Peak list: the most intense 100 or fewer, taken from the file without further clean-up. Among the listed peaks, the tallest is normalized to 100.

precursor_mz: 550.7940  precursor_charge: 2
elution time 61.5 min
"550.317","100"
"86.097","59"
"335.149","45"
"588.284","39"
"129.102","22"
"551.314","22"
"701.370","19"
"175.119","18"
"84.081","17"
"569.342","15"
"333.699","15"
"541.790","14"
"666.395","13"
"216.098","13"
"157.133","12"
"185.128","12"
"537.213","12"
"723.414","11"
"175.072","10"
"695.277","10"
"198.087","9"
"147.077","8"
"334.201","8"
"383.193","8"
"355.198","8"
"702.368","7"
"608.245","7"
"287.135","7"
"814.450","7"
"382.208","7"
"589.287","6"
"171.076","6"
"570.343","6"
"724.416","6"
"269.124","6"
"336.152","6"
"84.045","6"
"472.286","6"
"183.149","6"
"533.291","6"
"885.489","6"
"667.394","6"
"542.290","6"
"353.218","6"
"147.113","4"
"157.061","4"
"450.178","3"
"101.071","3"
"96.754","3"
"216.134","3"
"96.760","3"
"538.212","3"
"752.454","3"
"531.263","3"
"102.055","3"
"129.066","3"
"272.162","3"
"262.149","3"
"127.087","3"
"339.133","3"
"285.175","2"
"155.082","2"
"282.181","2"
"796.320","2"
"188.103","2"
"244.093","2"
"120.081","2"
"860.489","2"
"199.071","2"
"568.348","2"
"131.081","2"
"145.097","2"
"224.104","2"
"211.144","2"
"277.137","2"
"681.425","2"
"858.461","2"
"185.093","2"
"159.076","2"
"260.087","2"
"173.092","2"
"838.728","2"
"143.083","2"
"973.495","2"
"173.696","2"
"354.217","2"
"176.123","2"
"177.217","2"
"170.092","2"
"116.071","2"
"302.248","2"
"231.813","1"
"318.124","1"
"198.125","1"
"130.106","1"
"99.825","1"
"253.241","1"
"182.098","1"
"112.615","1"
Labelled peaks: {"175.119": "y1", "531.263": "y5", "588.284": "y6", "701.370": "y7", "814.450": "y8", "885.489": "y9", "216.098": "b2", "287.135": "b3", "198.087": "b2-H2O", "199.071": "b2-NH3", "269.124": "b3-H2O", "382.208": "b4-H2O", "383.193": "b4-NH3", "101.071": "a1", "188.103": "a2", "541.790": "parent-H2O^2+", "272.162": "int(SAL)", "84.045": "Imm-Q-NH3", "86.097": "Imm-L/I", "176.123": "y1 iso1", "542.290": "parent-H2O^2+ iso1", "589.287": "y6 iso1", "702.368": "y7 iso1"}
Shortlist:
- QSALLGGGQNR, 0.99
Formula: C44H77N17O16; Bonds covered: 6 of 10; Precursor neutral mass: 1099.573 Da
Likely also present: SSSDGPPPISR, 2+, precursor 550.27. Ions: b2 175.072, y2 262.149, y4 472.286, y5 569.342, y6 666.395, y7 723.414

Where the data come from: The sample is from Trichoplax sp. H2. Sample conditions: material: whole animals. The peptides come from proteins digested with trypsin. The fragmentation method was HCD, and the measurements were made on Q Exactive.